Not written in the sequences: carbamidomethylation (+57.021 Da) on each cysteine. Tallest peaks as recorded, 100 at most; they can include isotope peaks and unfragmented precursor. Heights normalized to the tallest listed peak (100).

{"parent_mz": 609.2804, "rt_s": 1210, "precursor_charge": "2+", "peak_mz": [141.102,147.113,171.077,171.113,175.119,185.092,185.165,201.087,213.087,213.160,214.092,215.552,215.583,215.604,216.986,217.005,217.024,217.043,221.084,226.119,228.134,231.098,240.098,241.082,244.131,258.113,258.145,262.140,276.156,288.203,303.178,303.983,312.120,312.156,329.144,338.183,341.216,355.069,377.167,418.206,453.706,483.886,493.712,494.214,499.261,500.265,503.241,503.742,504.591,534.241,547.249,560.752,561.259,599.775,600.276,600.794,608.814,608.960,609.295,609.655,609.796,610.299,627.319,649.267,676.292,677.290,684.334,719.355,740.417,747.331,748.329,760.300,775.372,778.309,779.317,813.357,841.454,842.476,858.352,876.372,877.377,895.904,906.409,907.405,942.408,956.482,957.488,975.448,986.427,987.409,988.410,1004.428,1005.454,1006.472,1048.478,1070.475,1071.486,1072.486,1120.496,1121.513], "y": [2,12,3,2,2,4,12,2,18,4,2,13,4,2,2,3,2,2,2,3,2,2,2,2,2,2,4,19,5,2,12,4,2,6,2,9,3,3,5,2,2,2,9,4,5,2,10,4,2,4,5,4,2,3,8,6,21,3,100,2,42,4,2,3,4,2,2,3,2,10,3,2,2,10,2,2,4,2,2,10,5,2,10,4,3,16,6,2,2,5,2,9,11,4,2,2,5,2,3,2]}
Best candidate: PDVKEDEEEK
Confidence: 0.99
Mods: none
Calculated mass: 1216.5459 Da
Intensity explained: 21%
Protein: Calnexin (CANX, A7Z066)
Protein positions: 523-532
Observed mass: 1216.546 Da
Cleavage: one end was not made by the enzyme
Order not fixed by the main ion series: none
Annotation:
- 147.113: y1 +K
- 276.156: y2 +E
- 534.241: y4 +EE
- 649.267: y5 +D
- 778.309: y6 +E
- 906.409: y7 +K
- 453.706: y7++
- 503.241: y8++ +V
- 1120.496: y9 +D
- 560.752: y9++
- 213.087: b2 +PD
- 312.156: b3 +V
- 813.357: b7
- 942.408: b8 +E
- 258.145: y2-H2O
- 760.300: y6-H2O
- 185.092: a2
- 600.276: p-H2O++
- 214.092: b2 isotope
- 503.742: y8++ isotope
- 561.259: y9++ isotope
- 779.317: y6 isotope
- 907.405: y7 isotope

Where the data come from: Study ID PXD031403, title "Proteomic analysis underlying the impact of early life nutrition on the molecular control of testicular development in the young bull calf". The sample under study is from Bos taurus. Conditions of this sample: material: testes parenchyma. The digesting enzyme was trypsin. Instrument: Q Exactive (fragmentation by HCD).